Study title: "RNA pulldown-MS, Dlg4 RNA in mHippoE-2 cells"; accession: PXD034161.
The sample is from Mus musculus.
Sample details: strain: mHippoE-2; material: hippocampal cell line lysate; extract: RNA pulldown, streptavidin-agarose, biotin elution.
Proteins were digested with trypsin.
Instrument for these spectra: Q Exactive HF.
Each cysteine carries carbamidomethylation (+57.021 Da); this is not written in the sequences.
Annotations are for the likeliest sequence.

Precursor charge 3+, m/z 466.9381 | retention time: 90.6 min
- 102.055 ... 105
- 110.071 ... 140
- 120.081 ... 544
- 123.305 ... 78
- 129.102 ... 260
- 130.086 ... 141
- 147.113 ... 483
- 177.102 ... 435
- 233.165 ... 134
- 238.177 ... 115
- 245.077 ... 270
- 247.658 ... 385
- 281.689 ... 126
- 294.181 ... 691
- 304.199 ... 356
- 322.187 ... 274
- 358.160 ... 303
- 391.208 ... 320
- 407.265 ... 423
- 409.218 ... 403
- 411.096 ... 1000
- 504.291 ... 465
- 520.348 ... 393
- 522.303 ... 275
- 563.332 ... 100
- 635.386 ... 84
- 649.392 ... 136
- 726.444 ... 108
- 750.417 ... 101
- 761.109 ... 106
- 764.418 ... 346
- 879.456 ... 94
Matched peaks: 147.113: y1 +K, 294.181: y2 +F, 407.265: y3 +L, 520.348: y4 +I, 649.392: y5 +E, 764.418: y6 +D, 322.187: b3 +ALH, 409.218: b4 +S, 522.303: b5 +I, 635.386: b6 +L, 750.417: b7 +D, 879.456: b8 +E, 129.102: y1-H2O, 130.086: y1-NH3, 391.208: b4-H2O, 504.291: b5-H2O, 245.077: internal DE, 358.160: internal LDE, 102.055: immonium E, 110.071: immonium H, 120.081: immonium F
Hits:
* ALHSILDEILFK [0.99]
Precursor mass error: +0.4 ppm
Backbone bonds with an ion: 9 of 11
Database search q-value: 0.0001
Taxon: Mus musculus